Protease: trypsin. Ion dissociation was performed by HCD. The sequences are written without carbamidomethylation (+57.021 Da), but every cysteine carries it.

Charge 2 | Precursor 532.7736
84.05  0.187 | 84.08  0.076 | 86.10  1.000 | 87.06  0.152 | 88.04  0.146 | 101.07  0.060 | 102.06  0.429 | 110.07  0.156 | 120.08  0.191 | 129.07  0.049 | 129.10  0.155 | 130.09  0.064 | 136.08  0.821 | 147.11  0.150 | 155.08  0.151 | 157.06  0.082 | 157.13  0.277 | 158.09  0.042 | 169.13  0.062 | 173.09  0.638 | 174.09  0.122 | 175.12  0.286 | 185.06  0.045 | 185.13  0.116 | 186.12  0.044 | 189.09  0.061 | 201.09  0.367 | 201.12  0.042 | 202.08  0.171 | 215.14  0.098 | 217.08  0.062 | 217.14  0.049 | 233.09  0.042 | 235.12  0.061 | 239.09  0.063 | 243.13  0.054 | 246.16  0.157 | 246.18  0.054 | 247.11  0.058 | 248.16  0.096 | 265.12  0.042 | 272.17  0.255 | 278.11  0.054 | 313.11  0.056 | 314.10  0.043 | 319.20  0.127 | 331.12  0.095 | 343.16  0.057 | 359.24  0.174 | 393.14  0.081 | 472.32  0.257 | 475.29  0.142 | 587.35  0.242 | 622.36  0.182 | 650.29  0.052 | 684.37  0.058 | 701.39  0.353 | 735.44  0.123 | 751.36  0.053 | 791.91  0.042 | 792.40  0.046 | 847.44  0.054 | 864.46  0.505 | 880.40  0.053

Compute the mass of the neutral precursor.
By the relation M = (m/z − 1.00728) × 2, M is 1063.533 Da.

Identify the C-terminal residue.
Arginine (R).

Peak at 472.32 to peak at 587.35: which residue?
That is a gap of 115.03, so it matches aspartate (D) (residue mass 115.03).

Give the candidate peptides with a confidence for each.
AEYNDLLAR (prob. 99%)

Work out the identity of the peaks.
* 84.05 = E-H2O immonium
* 86.10 = L/I immonium
* 87.06 = N immonium
* 88.04 = D immonium
* 102.06 = E immonium
* 136.08 = Y immonium
* 157.13 = internal LA-CO
* 158.09 = y1-NH3
* 173.09 = a2
* 175.12 = y1
* 185.13 = internal LA
* 201.09 = b2
* 246.16 = y2
* 278.11 = internal YN
* 343.16 = internal NDL
* 359.24 = y3
* 393.14 = internal YND
* 472.32 = y4
* 587.35 = y5
* 684.37 = y6-NH3
* 701.39 = y6
* 847.44 = y7-NH3
* 864.46 = y7

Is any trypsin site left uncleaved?
None were missed.